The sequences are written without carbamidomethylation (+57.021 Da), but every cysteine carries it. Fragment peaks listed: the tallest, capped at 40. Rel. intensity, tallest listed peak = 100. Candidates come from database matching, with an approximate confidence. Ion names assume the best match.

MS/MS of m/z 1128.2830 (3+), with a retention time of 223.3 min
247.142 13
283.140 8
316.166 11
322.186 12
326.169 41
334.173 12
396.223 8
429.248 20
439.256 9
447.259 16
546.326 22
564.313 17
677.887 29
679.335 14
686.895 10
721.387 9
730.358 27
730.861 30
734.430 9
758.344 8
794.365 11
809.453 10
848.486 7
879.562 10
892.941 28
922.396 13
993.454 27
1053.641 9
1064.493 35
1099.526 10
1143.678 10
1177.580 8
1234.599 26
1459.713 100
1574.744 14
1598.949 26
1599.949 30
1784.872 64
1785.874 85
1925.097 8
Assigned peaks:
y2+ +FR: 322.186
y4+ +EI: 564.313
y5+ +D: 679.335
y6+ +D: 794.365
y8+ +AQ: 993.454
y9+ +A: 1064.493
y10+ +L: 1177.580
y11+ +G: 1234.599
y13+ +PQ: 1459.713
y13++: 730.358
y14+ +D: 1574.744
y16+ +PL: 1784.872
y16++: 892.941
b2+ +FV: 247.142
b3+ +S: 334.173
b4+ +L: 447.259
b5+ +V: 546.326
b8+ +SSK: 848.486
b11+ +PVV: 1143.678
b13++ +QT: 686.895
b15+ +LL: 1598.949
b3-H2O+: 316.166
b4-H2O+: 429.248
b13-H2O++: 677.887
b14-H2O++: 734.430
PQG internal: 283.140
PLD internal: 326.169
PQGL internal: 396.223
LPLD internal: 439.256
y13++ isotope: 730.861
b15+ isotope: 1599.949
y16+ isotope: 1785.874
Interpretation: FVSLVSSKPVVQTLLPLDPQGLAAQDDEIFR
Probability: 0.99
Mods: none
Formula: C154H248N38O47
Theoretical neutral mass: 3381.8184 Da
Mass error: +2.6 ppm
Backbone bonds with an ion: 18 of 30
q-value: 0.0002
Measured neutral mass: 3381.827 Da
Residues whose order the peaks leave open: F1-V2, S6-K8, P9-V11, Q12-T13, P16-L17, P19-Q20, A24-Q25, E28-I29, F30-R31

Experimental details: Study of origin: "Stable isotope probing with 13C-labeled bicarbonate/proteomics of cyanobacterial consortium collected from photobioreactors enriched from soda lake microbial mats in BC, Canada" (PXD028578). The biological material was derived from Phormidium sp. OSCR. Stable isotope probing with 13C-bicarbonate combined with metaproteomics was used to follow carbon transfer from the cyanobacterium Candidatus Phormidium alkaliphilum to heterotrophic members of an alkaliphilic soda-lake consortium. Cultures from a stirred photobioreactor received 2% 13C bicarbonate under a 16:8 h light:dark cycle. Samples were taken initially and at the end of each day and night over two days. Sample conditions: material: cell pellet; treatment: 13C-bicarbonate (2% 13C); setting: stirred photobioreactor, 16:8 h light:dark. The peptides come from proteins digested with trypsin. Fragmentation was carried out by HCD, with Q Exactive as the instrument.